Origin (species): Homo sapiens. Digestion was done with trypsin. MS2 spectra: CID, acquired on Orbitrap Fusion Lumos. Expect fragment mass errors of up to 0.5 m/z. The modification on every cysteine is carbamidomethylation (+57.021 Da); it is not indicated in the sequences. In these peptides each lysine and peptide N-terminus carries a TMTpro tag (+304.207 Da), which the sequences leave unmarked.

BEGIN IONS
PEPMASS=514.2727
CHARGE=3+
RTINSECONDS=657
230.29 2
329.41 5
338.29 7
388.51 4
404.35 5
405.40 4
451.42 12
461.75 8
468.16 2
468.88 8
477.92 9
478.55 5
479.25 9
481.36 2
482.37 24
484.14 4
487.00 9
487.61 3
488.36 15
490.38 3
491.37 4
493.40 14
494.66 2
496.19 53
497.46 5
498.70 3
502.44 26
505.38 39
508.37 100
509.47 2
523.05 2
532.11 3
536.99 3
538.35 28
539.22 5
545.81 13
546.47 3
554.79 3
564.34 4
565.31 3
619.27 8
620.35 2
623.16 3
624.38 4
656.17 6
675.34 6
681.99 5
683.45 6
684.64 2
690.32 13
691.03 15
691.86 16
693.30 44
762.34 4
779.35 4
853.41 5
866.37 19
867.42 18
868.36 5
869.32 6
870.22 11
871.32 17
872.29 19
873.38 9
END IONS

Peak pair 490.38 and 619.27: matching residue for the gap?
The residue mass of glutamate (E) is 129.04, which matches the gap of 128.89.

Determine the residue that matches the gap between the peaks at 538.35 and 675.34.
They sit 136.99 apart, and that matches histidine (H) (residue mass 137.06).

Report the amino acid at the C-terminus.
K (lysine).

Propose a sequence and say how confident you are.
#1 ANECSHSK, very strong

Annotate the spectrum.
451.42 y1 | 538.35 y2 | 675.34 y3 | 461.75 y5++ | 490.38 b2 | 619.27 b3 | 779.35 b4 | 866.37 b5 | 502.44 b6++ | 545.81 b7++ | 493.40 b6-H2O++ | 508.37 precursor-H2O+++ | 539.22 y2 M+1 | 620.35 b3 M+1

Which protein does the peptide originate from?
Dystonin (DST, Q03001), residues 2170 to 2177.

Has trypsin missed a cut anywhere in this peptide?
No, none.

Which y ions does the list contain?
y1, y2, y3 and y5.

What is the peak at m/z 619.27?
The identity of the m/z 619.27 peak is b3: the first 3 residues (ANE), charge 1+.